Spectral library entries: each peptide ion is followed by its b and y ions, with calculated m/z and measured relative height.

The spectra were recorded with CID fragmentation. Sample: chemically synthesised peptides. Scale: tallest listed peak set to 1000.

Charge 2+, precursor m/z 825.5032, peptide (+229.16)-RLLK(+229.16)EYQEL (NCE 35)
    1389.862  30 [b7]
    1264.735  150 [y8]
    1261.803  60 [b6]
    1151.651  80 [y7]
    1098.740  60 [b5]
    1038.567  90 [y6]
    969.697  40 [b4]
    759.956  1000 [b8++]
    695.435  550 [b7++]
    681.309  180 [y5]
    632.871  20 [y8++]
    631.405  230 [b6++]
    612.439  60 [b3]
    549.874  500 [b5++]
    499.355  30 [b2]
    485.352  120 [b4++]
    386.271  80 [b1]

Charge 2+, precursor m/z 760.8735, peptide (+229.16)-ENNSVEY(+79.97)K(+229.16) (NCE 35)
    1162.534  260 [y7]
    1145.471  440 [b7]
    1048.491  300 [y6]
    934.448  340 [y5]
    902.442  740 [b6]
    847.416  370 [y4]
    773.399  350 [b5]
    748.348  450 [y3]
    674.331  1000 [b4]
    619.305  910 [y2]
    587.299  620 [b3]
    524.749  100 [y6++]
    473.256  400 [b2]
    467.728  100 [y5++]
    424.212  80 [y4++]
    376.276  820 [y1]
    359.213  630 [b1]

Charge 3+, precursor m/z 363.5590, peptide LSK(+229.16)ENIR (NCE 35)
    558.381  10 [b3]
    531.289  170 [y4]
    488.293  850 [y6++]
    457.779  30 [b6++]
    444.777  1000 [y5++]
    402.246  140 [y3]
    401.237  40 [b5++]
    344.216  160 [b4++]
    288.203  120 [y2]
    279.694  40 [b3++]
    266.148  20 [y4++]
    201.123  170 [b2]
    175.119  90 [y1]

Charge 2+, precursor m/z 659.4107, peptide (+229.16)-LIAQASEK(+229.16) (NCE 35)
    975.567  390 [y7]
    942.546  140 [b7]
    862.483  550 [y6]
    813.503  70 [b6]
    791.446  170 [y5]
    726.471  170 [b5]
    663.387  40 [y4]
    592.350  260 [y3]
    527.375  270 [b3]
    505.318  140 [y2]
    488.287  10 [y7++]
    456.338  390 [b2]
    376.276  1000 [y1]
    343.254  380 [b1]

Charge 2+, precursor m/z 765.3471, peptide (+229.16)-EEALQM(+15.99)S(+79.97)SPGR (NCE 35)
    1355.575  140 [b10]
    1298.554  130 [b9]
    1201.501  110 [b8]
    1171.481  80 [y10]
    1114.469  30 [b7]
    1042.439  230 [y9]
    971.402  100 [y8]
    947.471  150 [b6]
    858.318  30 [y7]
    800.435  320 [b5]
    730.259  540 [y6]
    672.377  570 [b4]
    586.244  110 [y10++]
    583.224  130 [y5]
    559.292  190 [b3]
    521.723  90 [y9++]
    488.255  390 [b2]
    486.204  110 [y8++]
    429.662  20 [y7++]
    416.225  1000 [y4]
    365.633  40 [y6++]
    359.213  260 [b1]
    329.193  560 [y3]
    232.140  50 [y2]

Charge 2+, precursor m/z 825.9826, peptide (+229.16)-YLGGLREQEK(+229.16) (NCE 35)
    1275.689  920 [b9]
    1258.732  610 [y9]
    1146.647  490 [b8]
    1145.648  560 [y8]
    1088.626  190 [y7]
    1031.605  90 [y6]
    1018.588  560 [b7]
    918.521  210 [y5]
    889.546  240 [b6]
    762.419  500 [y4]
    733.445  230 [b5]
    638.348  640 [b9++]
    633.377  460 [y3]
    629.869  270 [y9++]
    620.361  150 [b4]
    573.827  190 [b8++]
    563.339  240 [b3]
    544.817  40 [y7++]
    509.798  10 [b7++]
    506.318  420 [b2]
    505.318  190 [y2]
    459.764  30 [y5++]
    445.276  40 [b6++]
    393.234  650 [b1]
    376.276  1000 [y1]

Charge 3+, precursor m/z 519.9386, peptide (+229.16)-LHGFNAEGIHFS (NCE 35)
    1168.631  20 [b9]
    1078.495  20 [y10]
    1021.474  20 [y9]
    874.405  170 [y8]
    798.446  20 [b5]
    760.362  200 [y7]
    726.883  30 [b11++]
    689.325  210 [y6]
    684.403  40 [b4]
    653.349  450 [b10++]
    608.281  40 [y11++]
    584.819  130 [b9++]
    560.283  150 [y5]
    539.751  20 [y10++]
    537.335  130 [b3]
    528.277  140 [b8++]
    503.261  110 [y4]
    499.766  250 [b7++]
    480.313  220 [b2]
    437.706  110 [y8++]
    435.245  1000 [b6++]
    399.727  530 [b5++]
    390.177  110 [y3]
    345.166  40 [y6++]
    343.254  200 [b1]
    269.171  90 [b3++]
    253.118  90 [y2]
    240.660  130 [b2++]